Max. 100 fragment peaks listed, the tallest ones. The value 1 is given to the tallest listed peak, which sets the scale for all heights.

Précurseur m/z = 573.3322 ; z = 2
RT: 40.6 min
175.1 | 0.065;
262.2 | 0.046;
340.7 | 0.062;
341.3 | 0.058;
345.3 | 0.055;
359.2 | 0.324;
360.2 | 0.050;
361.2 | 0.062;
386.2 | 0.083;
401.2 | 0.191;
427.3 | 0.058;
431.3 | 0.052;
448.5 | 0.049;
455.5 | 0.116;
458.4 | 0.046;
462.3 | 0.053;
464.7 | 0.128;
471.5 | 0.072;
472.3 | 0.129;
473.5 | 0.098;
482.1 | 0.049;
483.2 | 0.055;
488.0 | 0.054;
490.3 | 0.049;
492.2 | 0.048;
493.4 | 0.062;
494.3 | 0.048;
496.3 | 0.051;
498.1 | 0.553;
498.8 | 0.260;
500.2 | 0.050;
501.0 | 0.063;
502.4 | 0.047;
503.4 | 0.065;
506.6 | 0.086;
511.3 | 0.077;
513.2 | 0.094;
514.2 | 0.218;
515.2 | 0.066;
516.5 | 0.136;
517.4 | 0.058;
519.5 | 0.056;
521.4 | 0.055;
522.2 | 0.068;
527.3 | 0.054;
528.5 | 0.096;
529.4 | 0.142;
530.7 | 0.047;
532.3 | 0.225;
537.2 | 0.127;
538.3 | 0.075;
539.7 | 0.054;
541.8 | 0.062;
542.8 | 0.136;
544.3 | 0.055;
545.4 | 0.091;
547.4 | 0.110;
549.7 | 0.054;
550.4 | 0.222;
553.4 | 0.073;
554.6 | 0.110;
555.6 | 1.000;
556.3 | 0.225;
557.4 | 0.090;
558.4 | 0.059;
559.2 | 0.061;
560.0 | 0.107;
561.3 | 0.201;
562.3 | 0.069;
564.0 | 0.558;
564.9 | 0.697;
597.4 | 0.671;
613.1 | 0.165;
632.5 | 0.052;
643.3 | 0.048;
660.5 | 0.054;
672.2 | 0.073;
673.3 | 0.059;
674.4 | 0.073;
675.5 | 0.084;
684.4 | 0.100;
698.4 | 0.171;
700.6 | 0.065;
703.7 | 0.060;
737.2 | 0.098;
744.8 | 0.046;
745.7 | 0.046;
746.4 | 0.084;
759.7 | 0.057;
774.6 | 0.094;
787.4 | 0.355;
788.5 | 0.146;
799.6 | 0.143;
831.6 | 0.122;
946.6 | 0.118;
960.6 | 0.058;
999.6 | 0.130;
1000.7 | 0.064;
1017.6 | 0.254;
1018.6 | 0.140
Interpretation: KGEFIVLPDK (0.99)
Mods: none
Calculated mass: 1144.6492 Da
Precursor mass error: +0.6 ppm
Bonds covered: 8 of 9
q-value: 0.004
Fragment annotation: 262.2 = y2, 359.2 = y3, 360.2 = y3 iso1, 462.3 = b4, 472.3 = y4, 553.4 = y5-H2O, 564.0 = p-H2O^2+, 674.4 = b6, 684.4 = y6, 787.4 = b7, 788.5 = b7 iso1, 831.6 = y7, 960.6 = y8, 999.6 = b9, 1017.6 = y9, 1018.6 = y9 iso1

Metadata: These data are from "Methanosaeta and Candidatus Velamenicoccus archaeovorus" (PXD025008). Proteins were cut into peptides with trypsin. Spectra from LTQ Orbitrap Velos, fragmentation method CID. Fragment masses are of low resolution, good to about 0.5 m/z.